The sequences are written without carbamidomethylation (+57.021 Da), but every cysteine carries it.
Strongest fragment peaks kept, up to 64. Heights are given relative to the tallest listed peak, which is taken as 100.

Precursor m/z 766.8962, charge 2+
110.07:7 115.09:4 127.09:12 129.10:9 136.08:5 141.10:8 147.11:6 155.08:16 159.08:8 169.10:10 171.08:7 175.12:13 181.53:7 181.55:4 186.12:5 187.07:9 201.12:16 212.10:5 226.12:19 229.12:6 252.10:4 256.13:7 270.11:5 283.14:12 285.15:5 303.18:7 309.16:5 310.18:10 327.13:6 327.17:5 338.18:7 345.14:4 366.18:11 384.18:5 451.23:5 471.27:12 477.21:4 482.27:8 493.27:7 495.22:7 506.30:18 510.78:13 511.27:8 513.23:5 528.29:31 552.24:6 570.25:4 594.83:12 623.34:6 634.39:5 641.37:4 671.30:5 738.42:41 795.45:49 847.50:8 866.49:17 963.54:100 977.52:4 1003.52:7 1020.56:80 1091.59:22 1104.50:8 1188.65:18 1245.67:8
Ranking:
#1 GETGPAGPAGPIGPAGAR: 0.99
Modifications: none
Formula: C65H105N21O22
Calculated mass: 1531.7743 Da
Explained intensity: 74%
Bonds covered: 14 of 17
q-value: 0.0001
Organism: Mus musculus
Measured neutral mass: 1531.778 Da
Order not shown by the fragments: G1-E2, P14-A15, G16-A17
Interpreted peaks:
y1	175.12
y3	303.18
y5	471.27
y6	528.29
y7	641.37
y8	738.42
y9	795.45
y10	866.49
y11	963.54
y11^2	482.27
y12	1020.56
y12^2	510.78
y13	1091.59
y14	1188.65
y14^2	594.83
y15	1245.67
y15^2	623.34
b2	187.07
b4	345.14
b6	513.23
b7	570.25
b3-H2O	270.11
b4-H2O	327.13
b6-H2O	495.22
b7-H2O	552.24
a2	159.08
int(GP-CO)	127.09
int(PA-CO)	141.10
int(GP)	155.08
int(PA)	169.10
int(GPA)	226.12
int(TGP)	256.13
int(GPAG)	283.14
int(TGPA)	327.17

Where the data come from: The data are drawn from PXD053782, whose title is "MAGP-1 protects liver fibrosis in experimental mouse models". The sample derives from Mus musculus. The sample: material: liver extracellular matrix scaffold; genotype: wild type (Mfap2+/+ littermate); treatment: carbon tetrachloride (CCl4) injection; time: 8 weeks of CCl4; extract: decellularized insoluble matrix, in-solution digest. Proteins were cut into peptides with trypsin. Spectra from LTQ Orbitrap Elite, fragmentation method HCD.